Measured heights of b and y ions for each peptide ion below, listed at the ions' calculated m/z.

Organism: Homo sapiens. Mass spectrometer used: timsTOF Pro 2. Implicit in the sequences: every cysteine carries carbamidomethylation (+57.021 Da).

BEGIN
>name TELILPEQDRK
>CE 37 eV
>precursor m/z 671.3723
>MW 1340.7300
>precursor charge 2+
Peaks
231.098 [606] b_2
303.214 [537] y_2
344.182 [999] b_3
457.266 [595] b_4
546.299 [266] y_4
570.350 [439] b_5
675.342 [537] y_5
772.395 [618] y_6
885.479 [537] y_7
998.563 [243] y_8
1111.647 [323] y_9
END

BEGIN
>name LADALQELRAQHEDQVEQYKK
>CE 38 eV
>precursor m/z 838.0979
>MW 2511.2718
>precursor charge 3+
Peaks
300.155 [520] b_3
371.193 [999] b_4
566.330 [135] y_4
673.862 [780] b_12^2+
794.441 [489] y_6
854.462 [572] b_8
922.499 [552] y_7
950.979 [500] y_15^2+
973.982 [884] b_17^2+
1015.008 [635] y_16^2+
1081.600 [281] b_10
1346.718 [94] b_12
END

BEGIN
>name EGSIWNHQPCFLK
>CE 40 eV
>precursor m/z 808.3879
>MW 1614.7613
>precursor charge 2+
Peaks
260.197 [401] y_2
387.187 [612] b_4
567.296 [373] y_4
573.267 [77] b_5
664.349 [999] y_5
687.310 [373] b_6
792.407 [506] y_6
824.369 [542] b_7
929.466 [380] y_7
952.427 [310] b_8
1043.509 [464] y_8
1209.511 [141] b_10
1229.588 [429] y_9
1356.579 [289] b_11
1469.663 [197] b_12
1486.726 [331] y_12
END

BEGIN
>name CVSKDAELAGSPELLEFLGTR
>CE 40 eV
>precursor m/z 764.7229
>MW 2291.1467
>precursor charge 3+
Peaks
260.106 [434] b_2
446.272 [446] y_4
516.245 [464] b_10^2+
587.827 [494] y_10^2+
593.341 [565] y_5
608.287 [470] b_12^2+
631.343 [535] y_11^2+
661.297 [333] b_6
672.809 [54] b_13^2+
722.383 [339] y_6
729.351 [999] b_14^2+
790.340 [54] b_7
835.467 [214] y_7
850.414 [458] b_16^2+
903.424 [315] b_8
948.551 [369] y_8
974.461 [440] b_9
1077.594 [476] y_9
1118.515 [244] b_11
1174.647 [636] y_10
1261.679 [166] y_11
1318.700 [476] y_12
END

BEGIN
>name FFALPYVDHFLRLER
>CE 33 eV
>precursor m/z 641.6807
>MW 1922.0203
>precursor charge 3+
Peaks
295.144 [194] b_2
366.181 [138] b_3
485.783 [326] y_7^2+
592.830 [164] y_9^2+
674.362 [130] y_10^2+
722.888 [999] y_11^2+
779.430 [304] y_12^2+
814.949 [354] y_13^2+
833.499 [82] y_6
838.450 [106] b_7
888.483 [121] y_14^2+
970.558 [153] y_7
1085.585 [22] y_8
END

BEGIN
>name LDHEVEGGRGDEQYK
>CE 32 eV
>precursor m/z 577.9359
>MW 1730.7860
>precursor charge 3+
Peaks
366.177 [375] b_3
495.220 [329] b_4
497.241 [409] b_9^2+
567.277 [537] y_4
569.760 [550] y_10^2+
594.288 [469] b_5
619.294 [476] y_11^2+
683.815 [979] y_12^2+
752.345 [355] y_13^2+
780.352 [382] b_7
793.348 [630] b_14^2+
809.858 [999] y_14^2+
END

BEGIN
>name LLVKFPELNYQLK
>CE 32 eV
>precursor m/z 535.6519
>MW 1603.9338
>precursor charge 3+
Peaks
502.774 [999] y_8^2+
527.818 [823] b_9^2+
551.319 [386] y_4
576.308 [965] y_9^2+
601.407 [420] b_5
640.356 [680] y_10^2+
665.362 [529] y_5
689.890 [277] y_11^2+
698.460 [604] b_6
778.446 [806] y_6
827.503 [512] b_7
907.488 [462] y_7
940.587 [361] b_8
1004.541 [823] y_8
1054.630 [378] b_9
1151.609 [101] y_9
1279.704 [420] y_10
END